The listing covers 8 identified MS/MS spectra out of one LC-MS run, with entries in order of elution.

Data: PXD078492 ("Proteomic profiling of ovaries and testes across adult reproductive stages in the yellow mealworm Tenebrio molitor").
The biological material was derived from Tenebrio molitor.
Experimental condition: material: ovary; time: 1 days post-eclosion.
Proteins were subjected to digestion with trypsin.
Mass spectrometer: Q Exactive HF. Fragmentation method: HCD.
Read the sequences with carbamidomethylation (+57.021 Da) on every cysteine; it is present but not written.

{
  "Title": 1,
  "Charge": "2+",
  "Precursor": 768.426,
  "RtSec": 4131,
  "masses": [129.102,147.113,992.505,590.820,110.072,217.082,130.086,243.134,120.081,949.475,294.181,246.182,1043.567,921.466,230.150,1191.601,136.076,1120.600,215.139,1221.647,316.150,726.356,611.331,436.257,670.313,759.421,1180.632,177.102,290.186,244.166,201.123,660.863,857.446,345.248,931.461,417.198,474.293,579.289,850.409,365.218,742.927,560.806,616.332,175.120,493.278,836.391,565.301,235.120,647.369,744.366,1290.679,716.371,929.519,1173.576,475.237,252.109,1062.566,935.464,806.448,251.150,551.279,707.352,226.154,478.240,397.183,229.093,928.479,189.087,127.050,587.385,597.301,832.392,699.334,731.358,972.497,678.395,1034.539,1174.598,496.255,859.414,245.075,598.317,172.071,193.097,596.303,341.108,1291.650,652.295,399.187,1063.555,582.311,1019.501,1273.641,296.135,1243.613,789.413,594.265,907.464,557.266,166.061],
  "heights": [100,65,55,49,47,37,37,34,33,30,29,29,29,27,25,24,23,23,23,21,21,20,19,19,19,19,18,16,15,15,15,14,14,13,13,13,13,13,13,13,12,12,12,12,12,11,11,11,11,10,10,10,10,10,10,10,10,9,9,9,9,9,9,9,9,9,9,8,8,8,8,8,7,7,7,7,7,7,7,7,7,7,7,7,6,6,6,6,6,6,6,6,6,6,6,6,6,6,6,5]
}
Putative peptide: ELIHNDQVIEVVK
Posterior probability: 0.99
Matched intensity: 44%
What each peak is:
m/z 147.113: y1
m/z 246.182: y2
m/z 345.248: y3
m/z 474.293: y4
m/z 587.385: y5
m/z 929.519: y8
m/z 1043.567: y9
m/z 1180.632: y10
m/z 590.820: y10^2
m/z 647.369: y11^2
m/z 243.134: b2
m/z 493.278: b4
m/z 850.409: b7
m/z 949.475: b8
m/z 475.237: b8^2
m/z 1062.566: b9
m/z 1191.601: b10
m/z 596.303: b10^2
m/z 1290.679: b11
m/z 129.102: y1-H2O
m/z 130.086: y1-NH3
m/z 582.311: y10-NH3^2
m/z 832.392: b7-H2O
m/z 417.198: b7-NH3^2
m/z 931.461: b8-H2O
m/z 1173.576: b10-H2O
m/z 1273.641: b11-NH3
m/z 215.139: a2
m/z 759.421: precursor-H2O^2
m/z 110.072: imm H

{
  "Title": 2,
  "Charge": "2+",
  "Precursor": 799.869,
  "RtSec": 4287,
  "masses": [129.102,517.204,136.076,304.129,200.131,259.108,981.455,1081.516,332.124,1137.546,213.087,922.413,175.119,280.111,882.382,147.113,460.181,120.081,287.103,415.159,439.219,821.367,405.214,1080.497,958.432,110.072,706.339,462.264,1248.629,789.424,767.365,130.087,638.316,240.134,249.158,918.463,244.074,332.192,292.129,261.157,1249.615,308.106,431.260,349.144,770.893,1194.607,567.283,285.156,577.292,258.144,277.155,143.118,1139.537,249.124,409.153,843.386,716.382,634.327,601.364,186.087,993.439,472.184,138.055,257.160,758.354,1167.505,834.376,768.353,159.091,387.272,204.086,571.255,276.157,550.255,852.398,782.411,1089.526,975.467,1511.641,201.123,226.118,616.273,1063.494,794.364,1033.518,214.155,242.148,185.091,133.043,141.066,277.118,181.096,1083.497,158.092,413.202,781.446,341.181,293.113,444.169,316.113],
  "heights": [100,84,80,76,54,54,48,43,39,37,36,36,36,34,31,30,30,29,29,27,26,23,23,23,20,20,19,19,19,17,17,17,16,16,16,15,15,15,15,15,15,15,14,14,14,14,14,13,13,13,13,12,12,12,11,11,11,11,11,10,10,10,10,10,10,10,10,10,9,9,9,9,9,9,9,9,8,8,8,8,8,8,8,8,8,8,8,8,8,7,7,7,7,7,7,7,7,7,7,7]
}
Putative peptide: CFTTNCVDGIVANK
Posterior probability: 0.90
Matched intensity: 16%
What each peak is:
m/z 147.113: y1
m/z 261.157: y2
m/z 332.192: y3
m/z 431.260: y4
m/z 601.364: y6
m/z 1089.526: y10
m/z 308.106: b2
m/z 409.153: b3
m/z 129.102: y1-H2O
m/z 130.087: y1-NH3
m/z 133.043: a1
m/z 280.111: a2
m/z 120.081: imm F

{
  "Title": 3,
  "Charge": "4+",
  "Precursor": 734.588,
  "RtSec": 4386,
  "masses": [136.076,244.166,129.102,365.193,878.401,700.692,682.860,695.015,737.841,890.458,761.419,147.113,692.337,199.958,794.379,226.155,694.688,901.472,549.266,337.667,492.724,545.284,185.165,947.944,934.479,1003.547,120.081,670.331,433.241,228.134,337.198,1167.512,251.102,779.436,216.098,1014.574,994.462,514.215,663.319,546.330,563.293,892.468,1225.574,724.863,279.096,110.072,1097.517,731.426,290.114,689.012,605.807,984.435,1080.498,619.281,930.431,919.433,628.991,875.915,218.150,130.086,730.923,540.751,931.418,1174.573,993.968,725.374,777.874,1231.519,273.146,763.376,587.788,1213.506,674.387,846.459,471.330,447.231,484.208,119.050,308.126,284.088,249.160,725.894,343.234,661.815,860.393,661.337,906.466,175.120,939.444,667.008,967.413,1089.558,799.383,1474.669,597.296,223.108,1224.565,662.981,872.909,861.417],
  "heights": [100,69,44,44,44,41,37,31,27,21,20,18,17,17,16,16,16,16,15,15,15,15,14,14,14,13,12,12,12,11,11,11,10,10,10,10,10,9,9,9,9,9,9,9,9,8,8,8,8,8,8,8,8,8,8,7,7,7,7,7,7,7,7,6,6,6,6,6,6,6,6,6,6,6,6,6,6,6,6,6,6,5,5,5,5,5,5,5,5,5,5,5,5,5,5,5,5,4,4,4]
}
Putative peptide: HGGIPTEADYGSYLGQDGYCHADKVPK
Posterior probability: 0.99
Matched intensity: 47%
What each peak is:
m/z 147.113: y1
m/z 244.166: y2
m/z 343.234: y3
m/z 471.330: y4
m/z 1174.573: y10
m/z 587.788: y10^2
m/z 1474.669: y13
m/z 737.841: y13^2
m/z 794.379: y14^2
m/z 875.915: y15^2
m/z 919.433: y16^2
m/z 947.944: y17^2
m/z 365.193: b4
m/z 563.293: b6
m/z 692.337: b7
m/z 763.376: b8
m/z 878.401: b9
m/z 129.102: y1-H2O
m/z 130.086: y1-NH3
m/z 226.155: y2-H2O
m/z 545.284: b6-H2O
m/z 273.146: b6-H2O^2
m/z 337.667: b7-H2O^2
m/z 860.393: b9-H2O
m/z 1167.512: b12-H2O
m/z 337.198: a4
m/z 228.134: internal GGI
m/z 290.114: internal YGS-H2O
m/z 308.126: internal YGS
m/z 514.215: internal PTEAD
m/z 110.072: imm H
m/z 136.076: imm Y

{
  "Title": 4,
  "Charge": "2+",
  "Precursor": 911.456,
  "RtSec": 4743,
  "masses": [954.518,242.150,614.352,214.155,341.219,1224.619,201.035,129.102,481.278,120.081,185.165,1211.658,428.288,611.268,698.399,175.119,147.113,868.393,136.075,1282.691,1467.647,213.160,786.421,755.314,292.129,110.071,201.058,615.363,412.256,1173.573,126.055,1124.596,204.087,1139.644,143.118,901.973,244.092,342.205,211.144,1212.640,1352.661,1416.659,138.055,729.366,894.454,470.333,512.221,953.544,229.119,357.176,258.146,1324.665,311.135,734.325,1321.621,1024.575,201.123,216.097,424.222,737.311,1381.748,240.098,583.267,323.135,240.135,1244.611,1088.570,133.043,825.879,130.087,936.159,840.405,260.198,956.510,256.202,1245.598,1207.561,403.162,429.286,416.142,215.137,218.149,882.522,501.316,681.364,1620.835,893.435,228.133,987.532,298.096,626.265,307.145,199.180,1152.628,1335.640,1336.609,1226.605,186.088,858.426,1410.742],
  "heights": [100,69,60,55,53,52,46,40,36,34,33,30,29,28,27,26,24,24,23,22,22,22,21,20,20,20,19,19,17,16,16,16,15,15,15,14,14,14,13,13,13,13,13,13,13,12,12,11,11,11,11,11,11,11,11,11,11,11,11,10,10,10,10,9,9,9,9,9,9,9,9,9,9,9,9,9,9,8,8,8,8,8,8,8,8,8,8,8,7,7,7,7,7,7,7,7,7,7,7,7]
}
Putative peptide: LECHASGIPAPSIQWR
Posterior probability: 0.90
Matched intensity: 20%
What each peak is:
m/z 175.119: y1
m/z 786.421: y6
m/z 954.518: y8
m/z 1211.658: y11
m/z 1282.691: y12
m/z 403.162: b3
m/z 611.268: b5
m/z 755.314: b7
m/z 868.393: b8
m/z 737.311: b7-H2O
m/z 215.137: a2
m/z 583.267: a5
m/z 840.405: a8
m/z 110.071: imm H
m/z 133.043: imm C(cam)

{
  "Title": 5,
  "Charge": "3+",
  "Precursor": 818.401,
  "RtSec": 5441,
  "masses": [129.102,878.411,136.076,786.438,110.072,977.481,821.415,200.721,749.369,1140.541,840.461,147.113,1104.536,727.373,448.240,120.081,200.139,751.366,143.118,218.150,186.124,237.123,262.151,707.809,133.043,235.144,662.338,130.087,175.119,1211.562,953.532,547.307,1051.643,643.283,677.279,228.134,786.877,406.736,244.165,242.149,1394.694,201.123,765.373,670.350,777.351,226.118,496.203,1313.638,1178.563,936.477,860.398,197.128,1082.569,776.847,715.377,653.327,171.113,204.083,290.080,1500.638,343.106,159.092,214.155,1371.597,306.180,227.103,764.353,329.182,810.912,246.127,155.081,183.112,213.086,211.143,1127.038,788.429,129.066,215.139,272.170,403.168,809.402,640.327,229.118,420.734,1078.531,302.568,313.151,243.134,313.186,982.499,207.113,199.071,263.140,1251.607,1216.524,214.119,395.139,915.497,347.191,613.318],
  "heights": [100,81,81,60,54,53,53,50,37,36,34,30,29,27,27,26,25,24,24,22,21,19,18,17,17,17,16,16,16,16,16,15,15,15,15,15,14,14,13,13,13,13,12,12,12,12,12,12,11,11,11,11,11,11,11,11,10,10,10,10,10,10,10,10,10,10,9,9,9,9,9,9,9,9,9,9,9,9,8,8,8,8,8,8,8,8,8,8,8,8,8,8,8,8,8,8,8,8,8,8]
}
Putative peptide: GLKGEQNIIECAYVESDVTEAK
Posterior probability: 0.99
Matched intensity: 45%
What each peak is:
m/z 147.113: y1
m/z 218.150: y2
m/z 347.191: y3
m/z 448.240: y4
m/z 547.307: y5
m/z 662.338: y6
m/z 749.369: y7
m/z 878.411: y8
m/z 977.481: y9
m/z 1140.541: y10
m/z 1211.562: y11
m/z 1371.597: y12
m/z 1500.638: y13
m/z 171.113: b2
m/z 727.373: b7
m/z 840.461: b8
m/z 420.734: b8^2
m/z 953.532: b9
m/z 1082.569: b10
m/z 1313.638: b12
m/z 129.102: y1-H2O
m/z 130.087: y1-NH3
m/z 200.139: y2-H2O
m/z 201.123: y2-NH3
m/z 329.182: y3-H2O
m/z 860.398: y8-H2O
m/z 143.118: a2
m/z 395.139: internal CAY
m/z 403.168: internal IEC
m/z 133.043: imm C(cam)
m/z 136.076: imm Y

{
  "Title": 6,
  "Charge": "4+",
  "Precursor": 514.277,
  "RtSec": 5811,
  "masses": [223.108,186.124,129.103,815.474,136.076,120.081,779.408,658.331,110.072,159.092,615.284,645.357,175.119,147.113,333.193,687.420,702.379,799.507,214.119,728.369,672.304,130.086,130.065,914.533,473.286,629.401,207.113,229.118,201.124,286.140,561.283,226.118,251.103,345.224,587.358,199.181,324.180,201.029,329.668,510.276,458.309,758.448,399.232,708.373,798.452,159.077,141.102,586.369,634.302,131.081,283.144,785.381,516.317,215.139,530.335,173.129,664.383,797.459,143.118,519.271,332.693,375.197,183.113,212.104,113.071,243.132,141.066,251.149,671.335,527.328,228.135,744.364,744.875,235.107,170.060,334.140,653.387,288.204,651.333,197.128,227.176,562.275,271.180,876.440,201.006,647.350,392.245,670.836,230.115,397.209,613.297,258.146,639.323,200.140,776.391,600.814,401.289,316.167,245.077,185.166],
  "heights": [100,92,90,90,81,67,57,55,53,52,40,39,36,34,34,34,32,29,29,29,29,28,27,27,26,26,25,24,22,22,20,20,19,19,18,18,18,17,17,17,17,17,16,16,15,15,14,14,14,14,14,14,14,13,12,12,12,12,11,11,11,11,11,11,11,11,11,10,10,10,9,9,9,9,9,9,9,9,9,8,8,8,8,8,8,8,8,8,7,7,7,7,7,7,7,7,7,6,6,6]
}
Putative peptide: KGDLLHLLNSSNKDWWK
Posterior probability: 0.98
Matched intensity: 27%
What each peak is:
m/z 147.113: y1
m/z 333.193: y2
m/z 519.271: y3
m/z 634.302: y4
m/z 876.440: y6
m/z 639.323: y10^2
m/z 186.124: b2
m/z 527.328: b5
m/z 664.383: b6
m/z 332.693: b6^2
m/z 129.103: y1-H2O
m/z 130.086: y1-NH3
m/z 316.167: y2-NH3
m/z 283.144: b3-H2O
m/z 397.209: b4-NH3
m/z 647.350: b6-NH3
m/z 324.180: b6-NH3^2
m/z 702.379: b13-NH3^2
m/z 286.140: internal GDL
m/z 110.072: imm H
m/z 159.092: imm W

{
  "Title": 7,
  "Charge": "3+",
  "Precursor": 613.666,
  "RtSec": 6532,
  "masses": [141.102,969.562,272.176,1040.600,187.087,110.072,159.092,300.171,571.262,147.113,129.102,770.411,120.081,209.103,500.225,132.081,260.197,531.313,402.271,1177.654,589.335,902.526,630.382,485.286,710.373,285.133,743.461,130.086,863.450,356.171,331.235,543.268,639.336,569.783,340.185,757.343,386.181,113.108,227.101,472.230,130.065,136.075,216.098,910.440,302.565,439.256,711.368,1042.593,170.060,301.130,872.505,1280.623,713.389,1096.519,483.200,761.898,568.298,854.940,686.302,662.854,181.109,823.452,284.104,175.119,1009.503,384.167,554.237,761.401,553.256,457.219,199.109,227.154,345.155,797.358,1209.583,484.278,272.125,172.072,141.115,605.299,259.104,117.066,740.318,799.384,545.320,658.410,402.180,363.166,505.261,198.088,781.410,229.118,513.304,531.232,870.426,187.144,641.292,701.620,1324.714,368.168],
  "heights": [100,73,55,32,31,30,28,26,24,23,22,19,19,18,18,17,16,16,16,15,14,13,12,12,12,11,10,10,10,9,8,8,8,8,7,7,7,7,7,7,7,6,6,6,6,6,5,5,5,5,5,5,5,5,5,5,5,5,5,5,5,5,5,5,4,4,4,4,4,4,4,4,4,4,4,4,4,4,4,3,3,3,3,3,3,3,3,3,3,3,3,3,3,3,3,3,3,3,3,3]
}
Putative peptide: LWNTFHAPELVEAALK
Posterior probability: 0.99
Matched intensity: 64%
What each peak is:
m/z 147.113: y1
m/z 260.197: y2
m/z 331.235: y3
m/z 402.271: y4
m/z 531.313: y5
m/z 630.382: y6
m/z 743.461: y7
m/z 872.505: y8
m/z 969.562: y9
m/z 485.286: y9^2
m/z 1040.600: y10
m/z 1177.654: y11
m/z 589.335: y11^2
m/z 1324.714: y12
m/z 713.389: y13^2
m/z 770.411: y14^2
m/z 863.450: y15^2
m/z 300.171: b2
m/z 799.384: b6
m/z 870.426: b7
m/z 1096.519: b9
m/z 605.299: b10^2
m/z 129.102: y1-H2O
m/z 130.086: y1-NH3
m/z 513.304: y5-H2O
m/z 761.401: y14-H2O^2
m/z 761.898: y14-NH3^2
m/z 854.940: y15-NH3^2
m/z 272.176: a2
m/z 181.109: internal HA-CO
m/z 198.088: internal NT-H2O
m/z 199.109: internal PE-CO
m/z 209.103: internal HA
m/z 216.098: internal NT
m/z 227.101: internal PE
m/z 229.118: internal VE
m/z 272.125: internal EAA
m/z 285.133: internal FH
m/z 301.130: internal WN
m/z 340.185: internal PEL
m/z 345.155: internal NTF-H2O
m/z 356.171: internal FHA
m/z 363.166: internal NTF
m/z 368.168: internal TFH-H2O
m/z 384.167: internal WNT-H2O
m/z 386.181: internal TFH
m/z 402.180: internal WNT
m/z 439.256: internal PELV
m/z 457.219: internal TFHA
m/z 500.225: internal NTFH
m/z 568.298: internal PELVE
m/z 639.336: internal PELVEA
m/z 110.072: imm H
m/z 120.081: imm F
m/z 159.092: imm W

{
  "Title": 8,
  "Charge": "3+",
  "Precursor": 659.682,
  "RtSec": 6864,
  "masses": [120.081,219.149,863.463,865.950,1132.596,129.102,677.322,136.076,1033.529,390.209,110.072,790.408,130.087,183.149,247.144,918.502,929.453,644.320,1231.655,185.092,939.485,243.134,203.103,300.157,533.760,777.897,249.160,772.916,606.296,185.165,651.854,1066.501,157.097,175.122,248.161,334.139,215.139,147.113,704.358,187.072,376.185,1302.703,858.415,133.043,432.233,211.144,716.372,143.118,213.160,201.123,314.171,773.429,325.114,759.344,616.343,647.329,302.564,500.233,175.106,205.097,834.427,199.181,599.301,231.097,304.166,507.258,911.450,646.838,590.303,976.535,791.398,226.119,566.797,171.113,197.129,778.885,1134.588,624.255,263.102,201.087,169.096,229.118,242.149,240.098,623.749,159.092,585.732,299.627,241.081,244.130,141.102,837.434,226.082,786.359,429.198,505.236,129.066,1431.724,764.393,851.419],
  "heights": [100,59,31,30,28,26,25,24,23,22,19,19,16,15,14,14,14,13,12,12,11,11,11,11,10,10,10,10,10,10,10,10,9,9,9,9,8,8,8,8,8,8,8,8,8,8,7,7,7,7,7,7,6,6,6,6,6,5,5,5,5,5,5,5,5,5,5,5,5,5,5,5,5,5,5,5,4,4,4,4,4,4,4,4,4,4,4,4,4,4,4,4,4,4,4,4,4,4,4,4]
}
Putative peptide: VFGELEAVVDKLATDSQR
Posterior probability: 0.99
Matched intensity: 50%
What each peak is:
m/z 175.122: y1
m/z 390.209: y3
m/z 505.236: y4
m/z 677.322: y6
m/z 790.408: y7
m/z 918.502: y8
m/z 1033.529: y9
m/z 1132.596: y10
m/z 566.797: y10^2
m/z 1231.655: y11
m/z 616.343: y11^2
m/z 1302.703: y12
m/z 651.854: y12^2
m/z 716.372: y13^2
m/z 772.916: y14^2
m/z 837.434: y15^2
m/z 865.950: y16^2
m/z 939.485: y17^2
m/z 247.144: b2
m/z 304.166: b3
m/z 219.149: a2
m/z 143.118: internal AV-CO
m/z 171.113: internal AV
m/z 187.072: internal GE
m/z 201.087: internal EA
m/z 205.097: internal FG
m/z 215.139: internal EL-CO
m/z 243.134: internal EL
m/z 244.130: internal DK
m/z 300.157: internal GEL
m/z 314.171: internal LEA
m/z 334.139: internal FGE
m/z 429.198: internal GELE
m/z 120.081: imm F